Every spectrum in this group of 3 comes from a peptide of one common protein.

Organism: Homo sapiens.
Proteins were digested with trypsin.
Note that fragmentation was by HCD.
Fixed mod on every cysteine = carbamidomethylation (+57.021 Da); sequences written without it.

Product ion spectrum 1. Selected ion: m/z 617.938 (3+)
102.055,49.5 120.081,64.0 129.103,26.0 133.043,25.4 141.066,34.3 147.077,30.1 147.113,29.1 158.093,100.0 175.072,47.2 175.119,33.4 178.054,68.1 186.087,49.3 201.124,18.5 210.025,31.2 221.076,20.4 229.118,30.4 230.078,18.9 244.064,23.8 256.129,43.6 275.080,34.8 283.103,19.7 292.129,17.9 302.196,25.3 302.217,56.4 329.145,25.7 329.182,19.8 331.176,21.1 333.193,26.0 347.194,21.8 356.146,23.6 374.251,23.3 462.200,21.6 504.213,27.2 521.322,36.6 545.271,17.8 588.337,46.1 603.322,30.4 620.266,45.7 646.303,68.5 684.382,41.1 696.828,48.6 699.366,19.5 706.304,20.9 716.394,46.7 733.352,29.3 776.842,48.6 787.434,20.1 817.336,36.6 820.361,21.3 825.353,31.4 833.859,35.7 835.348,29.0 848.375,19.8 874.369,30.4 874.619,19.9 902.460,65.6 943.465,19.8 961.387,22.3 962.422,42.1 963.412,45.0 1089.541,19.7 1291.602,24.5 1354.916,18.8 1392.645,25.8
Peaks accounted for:
175.119 y1 +R
374.251 y3 +AK
521.322 y4 +F
684.382 y5 +Y
1089.541 y8 +FEE
545.271 y8 2+
1291.602 y10 +SD
646.303 y10 2+
1392.645 y11 +T
696.828 y11 2+
776.842 y12 2+ +C
833.859 y13 2+ +N
186.087 b2 +NA
825.353 y13-NH3 2+
283.103 b3-NH3
158.093 a2
102.055 immonium E
120.081 immonium F
133.043 immonium C(cam)
Candidates, best first:
* NANCTSDFEEYFAKR 99%

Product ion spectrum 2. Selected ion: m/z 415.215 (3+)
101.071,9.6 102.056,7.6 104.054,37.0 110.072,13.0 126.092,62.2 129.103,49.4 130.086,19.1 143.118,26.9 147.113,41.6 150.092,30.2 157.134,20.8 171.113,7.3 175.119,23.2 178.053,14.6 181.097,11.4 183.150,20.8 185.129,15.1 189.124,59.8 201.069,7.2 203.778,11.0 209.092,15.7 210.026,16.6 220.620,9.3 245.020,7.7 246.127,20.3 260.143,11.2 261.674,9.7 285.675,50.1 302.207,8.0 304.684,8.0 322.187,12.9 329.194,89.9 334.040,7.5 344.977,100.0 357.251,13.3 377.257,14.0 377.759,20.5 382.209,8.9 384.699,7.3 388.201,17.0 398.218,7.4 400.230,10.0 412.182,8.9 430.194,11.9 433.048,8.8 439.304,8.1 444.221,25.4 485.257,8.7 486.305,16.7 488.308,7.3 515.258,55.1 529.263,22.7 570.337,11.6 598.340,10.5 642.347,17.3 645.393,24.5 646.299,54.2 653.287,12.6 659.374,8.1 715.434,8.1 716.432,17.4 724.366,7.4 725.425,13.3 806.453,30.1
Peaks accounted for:
175.119 y1 +R
329.194 y3 +GP
444.221 y4 +D
515.258 y5 +A
646.299 y6 +M
260.143 b2 +MK
388.201 b3 +Q
485.257 b4 +P
598.340 b5 +I
101.071 immonium Q
104.054 immonium M
Candidates, best first:
* MKQPIMADGPR 99%

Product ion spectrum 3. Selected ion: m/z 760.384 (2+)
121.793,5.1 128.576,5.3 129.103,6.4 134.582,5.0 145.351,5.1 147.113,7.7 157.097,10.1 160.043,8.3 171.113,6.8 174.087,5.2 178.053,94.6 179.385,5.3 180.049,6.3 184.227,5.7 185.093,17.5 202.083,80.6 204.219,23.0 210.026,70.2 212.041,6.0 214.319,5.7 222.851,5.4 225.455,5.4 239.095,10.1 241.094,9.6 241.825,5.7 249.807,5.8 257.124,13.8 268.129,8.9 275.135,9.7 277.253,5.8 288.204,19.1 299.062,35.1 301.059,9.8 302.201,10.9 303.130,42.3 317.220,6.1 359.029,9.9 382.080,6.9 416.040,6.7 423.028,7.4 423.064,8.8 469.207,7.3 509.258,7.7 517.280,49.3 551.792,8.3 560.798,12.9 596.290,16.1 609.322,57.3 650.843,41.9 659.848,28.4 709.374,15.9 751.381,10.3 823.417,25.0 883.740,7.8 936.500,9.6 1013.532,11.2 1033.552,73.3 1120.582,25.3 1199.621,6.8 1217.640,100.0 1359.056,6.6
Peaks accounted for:
147.113 y1 +K
509.258 y5
596.290 y6 +S
709.374 y7 +L
823.417 y8 +N
936.500 y9 +L
1033.552 y10 +P
517.280 y10 2+
1120.582 y11 +S
560.798 y11 2+
1217.640 y12 +P
609.322 y12 2+
659.848 y13 2+ +T
202.083 b2 +SN
303.130 b3 +T
129.103 y1-H2O
551.792 y11-H2O 2+
1199.621 y12-H2O
650.843 y13-H2O 2+
469.207 b5-H2O
174.087 a2
275.135 a3
751.381 parent-H2O 2+
157.097 internal-PS-CO
185.093 internal-PS
Candidates, best first:
* SNTPSPLNLSSTSSK 99%

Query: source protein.
Zinc finger E-box-binding homeobox 2 (ZEB2, O60315).

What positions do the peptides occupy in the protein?
MKQPIMADGPR (1-11), NANCTSDFEEYFAKR (137-151), SNTPSPLNLSSTSSK (780-794).

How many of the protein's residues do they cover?
In residues: 41 of 1214, or 3%.